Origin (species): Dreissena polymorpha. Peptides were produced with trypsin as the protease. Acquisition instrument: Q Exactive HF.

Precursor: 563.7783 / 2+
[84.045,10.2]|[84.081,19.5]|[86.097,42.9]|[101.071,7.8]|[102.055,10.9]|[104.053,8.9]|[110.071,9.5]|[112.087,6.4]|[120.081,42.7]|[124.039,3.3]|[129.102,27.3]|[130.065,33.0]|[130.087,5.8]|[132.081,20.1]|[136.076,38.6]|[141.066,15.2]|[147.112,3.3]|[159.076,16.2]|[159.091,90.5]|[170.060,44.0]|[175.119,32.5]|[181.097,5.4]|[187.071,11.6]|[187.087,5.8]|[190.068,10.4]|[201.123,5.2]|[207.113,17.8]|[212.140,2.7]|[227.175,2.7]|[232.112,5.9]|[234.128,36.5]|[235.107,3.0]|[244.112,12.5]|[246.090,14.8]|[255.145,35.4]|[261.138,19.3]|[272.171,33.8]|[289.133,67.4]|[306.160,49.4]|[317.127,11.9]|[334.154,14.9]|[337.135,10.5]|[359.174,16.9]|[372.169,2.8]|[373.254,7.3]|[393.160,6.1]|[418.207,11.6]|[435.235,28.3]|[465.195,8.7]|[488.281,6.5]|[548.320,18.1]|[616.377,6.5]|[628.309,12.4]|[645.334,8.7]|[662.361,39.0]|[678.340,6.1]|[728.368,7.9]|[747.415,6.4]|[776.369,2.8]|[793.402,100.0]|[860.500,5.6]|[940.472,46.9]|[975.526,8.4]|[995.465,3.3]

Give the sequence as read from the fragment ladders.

The 2+ precursor at m/z 563.7783 corresponds to a neutral mass of 1125.542 Da.

y ladder from the C-terminus, baseline water + proton = 19.018:
y1 175.119: +156.101 = R
y2 272.171: +97.052 = P
y3 435.235: +163.064 = Y
y4 548.320: +113.085 = L/I
y5 662.361: +114.041 = N
y6 793.402: +131.041 = M
y7 940.472: +147.070 = F
Subtracting the last y ion from MH+: 186.08 = W

b series, N-terminal residue first, counted from a proton (1.007):
b2 334.154: +333.147 = a mass that would fit F + W
b3 465.195: +131.041 = M

The matching sequence is WFMNLYPR, which has a calculated mass of 1125.543 Da. The steps do not tell L from I, so the letters chosen there are not shown by the ladders.

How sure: 99%
Fragment ions:
ion	m/z
y1	175.119
y2	272.171
y3	435.235
y4	548.320
y5	662.361
y6	793.402
y7	940.472
b2	334.154
b3	465.195
y2-NH3	255.145
y3-NH3	418.207
y5-NH3	645.334
y6-NH3	776.369
a2	306.160
internal MN	246.090
internal MNL	359.174
internal FMN	393.160
immonium L/I	86.097
immonium M	104.053
immonium R-NH3	112.087
immonium F	120.081
immonium Y	136.076
immonium W	159.091